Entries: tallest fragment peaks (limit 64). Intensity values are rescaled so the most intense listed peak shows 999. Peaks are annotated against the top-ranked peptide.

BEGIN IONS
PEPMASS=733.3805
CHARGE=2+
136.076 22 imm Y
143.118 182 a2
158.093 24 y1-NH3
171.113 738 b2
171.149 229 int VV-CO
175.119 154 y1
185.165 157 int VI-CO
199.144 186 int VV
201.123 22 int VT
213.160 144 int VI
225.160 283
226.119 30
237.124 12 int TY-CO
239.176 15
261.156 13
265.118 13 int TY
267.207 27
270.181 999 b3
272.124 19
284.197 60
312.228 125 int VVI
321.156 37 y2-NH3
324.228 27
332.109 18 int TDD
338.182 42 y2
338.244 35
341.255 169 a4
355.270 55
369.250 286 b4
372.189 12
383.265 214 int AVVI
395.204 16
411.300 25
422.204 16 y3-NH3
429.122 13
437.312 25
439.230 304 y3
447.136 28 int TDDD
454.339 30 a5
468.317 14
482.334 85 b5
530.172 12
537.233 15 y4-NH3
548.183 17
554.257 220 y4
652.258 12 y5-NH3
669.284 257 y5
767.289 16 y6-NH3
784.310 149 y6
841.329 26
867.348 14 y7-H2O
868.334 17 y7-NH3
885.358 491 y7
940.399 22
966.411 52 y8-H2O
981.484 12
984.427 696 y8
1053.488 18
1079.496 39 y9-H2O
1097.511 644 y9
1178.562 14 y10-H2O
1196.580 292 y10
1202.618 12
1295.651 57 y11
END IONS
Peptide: VAVVIVTDDDTYR
Probability correct: 99%
Molecular formula: C64H104N16O23
Theoretical neutral mass: 1464.7460 Da
Error: +0.3 ppm
Share of listed intensity explained: 90%
Bonds covered: 11 of 12

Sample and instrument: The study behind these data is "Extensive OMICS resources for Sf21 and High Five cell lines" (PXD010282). The study covers Spodoptera frugiperda and Trichoplusia ni. Experimental condition: strain: Sf21; material: cells; extract: tryptic peptides, high pH reversed-phase prefractionated; method: MaxQuant Andromeda peak list, HCD FTMS. Protein cleavage by trypsin. The software merged each recognised isotope cluster into one peak at charge 1.